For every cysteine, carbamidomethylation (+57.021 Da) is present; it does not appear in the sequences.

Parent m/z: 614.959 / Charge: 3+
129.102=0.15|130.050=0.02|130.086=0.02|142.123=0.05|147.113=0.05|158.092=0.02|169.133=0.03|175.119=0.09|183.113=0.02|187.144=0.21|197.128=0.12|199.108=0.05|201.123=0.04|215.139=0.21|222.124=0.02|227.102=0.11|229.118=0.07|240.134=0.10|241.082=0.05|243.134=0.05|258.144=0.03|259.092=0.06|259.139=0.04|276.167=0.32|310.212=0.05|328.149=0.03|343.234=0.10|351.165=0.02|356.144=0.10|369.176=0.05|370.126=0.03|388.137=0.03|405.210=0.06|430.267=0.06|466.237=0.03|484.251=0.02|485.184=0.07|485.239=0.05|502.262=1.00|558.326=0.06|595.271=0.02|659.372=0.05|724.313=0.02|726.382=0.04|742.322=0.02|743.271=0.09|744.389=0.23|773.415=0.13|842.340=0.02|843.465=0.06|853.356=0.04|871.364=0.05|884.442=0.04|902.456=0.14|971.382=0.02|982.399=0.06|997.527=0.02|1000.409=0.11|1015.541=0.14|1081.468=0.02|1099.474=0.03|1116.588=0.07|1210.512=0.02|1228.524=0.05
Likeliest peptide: EKPEEEEEVEIPETR (prob. 99%)
Elemental formula: C77H123N19O33 | Calculated mass: 1841.8531 Da | Matched intensity: 67% | Backbone bonds with an ion: 10 of 14 | Measured neutral mass: 1841.855 Da
Fragment assignments: y1-NH3 158.092, y1 175.119, internal PE-CO 199.108, internal EV-CO 201.123, internal EI-CO 215.139, internal PE 227.102, internal EV 229.118, b2-H2O 240.134, internal EE-H2O 241.082, internal EI 243.134, b2 258.144, internal EE 259.092, y2-NH3 259.139, y2 276.167, internal PET 328.149, internal PEE 356.144, internal EEE-H2O 370.126, internal EEE 388.137, y3 405.210, y4-H2O 484.251, internal PEEE 485.184, y4-NH3 485.239, y4 502.262, b5-H2O 595.271, b6-H2O 724.313, y6-H2O 726.382, b6 742.322, internal PEEEEE 743.271, y6 744.389, y7 843.465, b7-H2O 853.356, b7 871.364, b8-H2O 982.399, b8 1000.409, b9-H2O 1081.468, b9 1099.474, b10-H2O 1210.512, b10 1228.524

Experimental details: Species in the dataset: Spodoptera frugiperda and Trichoplusia ni. Experimental condition: strain: Sf21; material: cells; extract: tryptic peptides, high pH reversed-phase prefractionated; method: MaxQuant Andromeda peak list, HCD FTMS. Digestion protease: trypsin. Multiply charged fragments may be listed at their singly charged m/z, since the data were charge-deconvoluted.